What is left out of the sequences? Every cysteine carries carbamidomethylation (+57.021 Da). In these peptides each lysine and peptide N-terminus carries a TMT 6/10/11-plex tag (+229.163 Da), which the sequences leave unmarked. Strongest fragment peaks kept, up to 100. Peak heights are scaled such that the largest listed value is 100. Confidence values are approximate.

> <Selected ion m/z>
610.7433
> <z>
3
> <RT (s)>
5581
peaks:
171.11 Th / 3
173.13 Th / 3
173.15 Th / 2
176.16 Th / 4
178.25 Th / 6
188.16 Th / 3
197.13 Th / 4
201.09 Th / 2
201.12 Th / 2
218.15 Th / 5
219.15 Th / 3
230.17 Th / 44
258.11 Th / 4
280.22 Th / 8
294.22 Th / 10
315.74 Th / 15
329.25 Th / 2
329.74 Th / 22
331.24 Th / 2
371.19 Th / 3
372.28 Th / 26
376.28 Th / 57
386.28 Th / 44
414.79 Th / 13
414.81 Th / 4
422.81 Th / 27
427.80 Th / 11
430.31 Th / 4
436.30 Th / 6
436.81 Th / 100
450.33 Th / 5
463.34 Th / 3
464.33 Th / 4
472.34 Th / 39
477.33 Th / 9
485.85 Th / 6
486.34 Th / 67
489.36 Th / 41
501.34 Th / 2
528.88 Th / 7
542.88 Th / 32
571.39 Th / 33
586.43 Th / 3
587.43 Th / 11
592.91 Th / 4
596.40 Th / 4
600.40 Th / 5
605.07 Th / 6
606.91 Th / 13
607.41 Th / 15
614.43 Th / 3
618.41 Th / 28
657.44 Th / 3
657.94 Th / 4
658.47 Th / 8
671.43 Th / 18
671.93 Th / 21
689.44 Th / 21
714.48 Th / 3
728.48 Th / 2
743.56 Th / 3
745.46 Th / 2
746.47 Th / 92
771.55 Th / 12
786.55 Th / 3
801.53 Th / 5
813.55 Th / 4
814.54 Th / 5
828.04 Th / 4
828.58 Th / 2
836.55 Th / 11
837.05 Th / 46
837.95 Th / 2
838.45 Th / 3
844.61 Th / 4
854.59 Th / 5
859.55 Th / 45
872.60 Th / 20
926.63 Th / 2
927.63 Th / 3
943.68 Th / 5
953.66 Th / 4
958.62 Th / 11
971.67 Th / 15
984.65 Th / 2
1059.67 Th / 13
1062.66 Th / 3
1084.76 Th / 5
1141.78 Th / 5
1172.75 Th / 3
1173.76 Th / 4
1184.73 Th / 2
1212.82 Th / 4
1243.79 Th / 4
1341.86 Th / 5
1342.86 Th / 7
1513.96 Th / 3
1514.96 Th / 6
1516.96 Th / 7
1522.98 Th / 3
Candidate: KALTVLGAEIK
Assignment confidence: very strong
Modifications: only the fixed ones; Formula: C76[13C]12H155N16[15N]3O21; Calculated monoisotopic mass: 1829.1959 Da; Intensity explained: 72%; Bond coverage: 10 of 10; Protein match: Ribosomal RNA small subunit methyltransferase G (rsmG, Q24MA0); Residues: 187-197; Taxon: Desulfitobacterium hafniense
Peak assignments:
mz,ion
376.28,y1
489.36,y2
618.41,y3
689.44,y4
746.47,y5
859.55,y6
958.62,y7
1059.67,y8
1172.75,y9
1243.79,y10
587.43,b1
294.22,b1++
658.47,b2
329.74,b2++
771.55,b3
386.28,b3++
872.60,b4
436.81,b4++
971.67,b5
486.34,b5++
1084.76,b6
542.88,b6++
1141.78,b7
571.39,b7++
1212.82,b8
606.91,b8++
1341.86,b9
671.43,b9++
600.40,y3-H2O
854.59,b4-H2O
427.80,b4-H2O++
953.66,b5-H2O
477.33,b5-H2O++
743.56,a3
844.61,a4
943.68,a5
171.11,int. LG
173.13,int. TV-CO
201.09,int. AE
201.12,int. TV
258.11,int. GAE
371.19,int. LGAE
230.17,cleaved tag
607.41,b8++ isotope
671.93,b9++ isotope
1173.76,y9 isotope
1342.86,b9 isotope

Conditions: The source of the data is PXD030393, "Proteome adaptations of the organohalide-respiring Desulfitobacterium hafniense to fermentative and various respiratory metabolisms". In terms of species, the sample is from Desulfitobacterium hafniense DCB-2. Sample details: strain: DCB-2; material: cells; extract: OFF-Gel peptide fraction; fraction: 11. The protease used was trypsin. Fragmentation was carried out by HCD, with Orbitrap Fusion Lumos as the instrument.